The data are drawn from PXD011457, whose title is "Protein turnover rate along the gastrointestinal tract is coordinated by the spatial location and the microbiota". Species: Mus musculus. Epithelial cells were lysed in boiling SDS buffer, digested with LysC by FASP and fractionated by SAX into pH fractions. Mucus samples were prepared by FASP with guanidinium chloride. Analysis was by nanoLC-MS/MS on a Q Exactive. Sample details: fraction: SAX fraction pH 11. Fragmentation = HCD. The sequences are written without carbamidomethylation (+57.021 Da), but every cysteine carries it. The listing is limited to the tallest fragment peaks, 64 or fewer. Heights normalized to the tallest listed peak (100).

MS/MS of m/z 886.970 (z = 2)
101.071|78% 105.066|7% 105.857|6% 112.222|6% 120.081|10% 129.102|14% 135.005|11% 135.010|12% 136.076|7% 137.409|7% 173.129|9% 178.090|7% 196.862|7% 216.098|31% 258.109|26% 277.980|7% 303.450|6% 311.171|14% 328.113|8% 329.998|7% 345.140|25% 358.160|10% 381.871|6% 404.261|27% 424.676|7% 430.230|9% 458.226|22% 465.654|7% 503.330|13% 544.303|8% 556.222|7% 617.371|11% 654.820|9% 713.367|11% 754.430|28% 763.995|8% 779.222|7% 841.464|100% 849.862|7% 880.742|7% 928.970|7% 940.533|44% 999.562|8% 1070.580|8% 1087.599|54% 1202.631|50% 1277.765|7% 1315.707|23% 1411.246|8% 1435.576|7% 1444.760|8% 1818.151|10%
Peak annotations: y3 = 404.26, y4 = 503.33, y5 = 617.37, y6 = 754.43, y7 = 841.46, y8 = 940.53, y9 = 1087.60, y9++ = 544.30, y10 = 1202.63, y11 = 1315.71, y12 = 1444.76, b4 = 458.23, y1-H2O = 129.10, y9-NH3 = 1070.58, b3-H2O = 311.17, a2 = 173.13, a4 = 430.23, internal-SQ = 216.10, internal-QE = 258.11, internal-SQE = 345.14, internal-ELD = 358.16, imm Q = 101.07, imm F = 120.08
Putative IDs:
1. LSQELDFVSHNVRTK, high
Elemental formula: C77H125N23O25
Theoretical neutral mass: 1771.9217 Da
Bond coverage: 10 of 14
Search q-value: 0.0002
Protein: Nucleobindin-1 (Nucb1, Q02819)
Position in protein: 84-98
Taxon: Mus musculus
Neutral mass: 1771.925 Da
Order taken from the database: L1-Q3, R13-K15